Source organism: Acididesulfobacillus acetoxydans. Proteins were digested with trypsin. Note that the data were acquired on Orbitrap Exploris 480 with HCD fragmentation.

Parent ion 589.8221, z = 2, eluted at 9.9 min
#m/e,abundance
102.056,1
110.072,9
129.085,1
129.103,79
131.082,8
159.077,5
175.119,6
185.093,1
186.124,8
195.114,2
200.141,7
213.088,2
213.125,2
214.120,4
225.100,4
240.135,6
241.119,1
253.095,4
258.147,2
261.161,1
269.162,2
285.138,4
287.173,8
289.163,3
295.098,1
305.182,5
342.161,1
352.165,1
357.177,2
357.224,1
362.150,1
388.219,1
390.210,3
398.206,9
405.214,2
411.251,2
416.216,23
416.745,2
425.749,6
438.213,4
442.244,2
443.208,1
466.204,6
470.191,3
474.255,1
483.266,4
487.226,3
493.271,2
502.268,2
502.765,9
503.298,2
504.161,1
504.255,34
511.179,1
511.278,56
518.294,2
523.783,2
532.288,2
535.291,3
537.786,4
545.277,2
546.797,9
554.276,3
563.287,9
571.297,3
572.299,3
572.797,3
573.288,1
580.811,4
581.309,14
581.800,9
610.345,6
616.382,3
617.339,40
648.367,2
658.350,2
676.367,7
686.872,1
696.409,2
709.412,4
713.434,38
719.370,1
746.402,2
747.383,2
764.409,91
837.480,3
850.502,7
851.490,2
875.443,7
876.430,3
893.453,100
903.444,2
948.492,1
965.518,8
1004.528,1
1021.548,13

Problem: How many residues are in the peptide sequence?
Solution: The peptide is 10 residues long.

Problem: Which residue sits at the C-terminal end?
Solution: R, that is, arginine.

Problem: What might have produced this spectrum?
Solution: NVDHPLLQSR (99%)

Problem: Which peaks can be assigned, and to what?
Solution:
imm(H)	110.072
y1	175.119
a2	186.124
b2	214.120
y6^2	357.224
y3	390.210
y7-H2O^2	416.745
y7^2	425.749
a4	438.213
b4	466.204
y8-H2O^2	474.255
y8^2	483.266
b9^2	502.765
y4	503.298
y9-H2O^2	523.783
p-H2O^2	580.811
p-NH3^2	581.309
y5	616.382
y6-NH3	696.409
y6	713.434
y7	850.502
y8-NH3	948.492
y8	965.518
b9	1004.528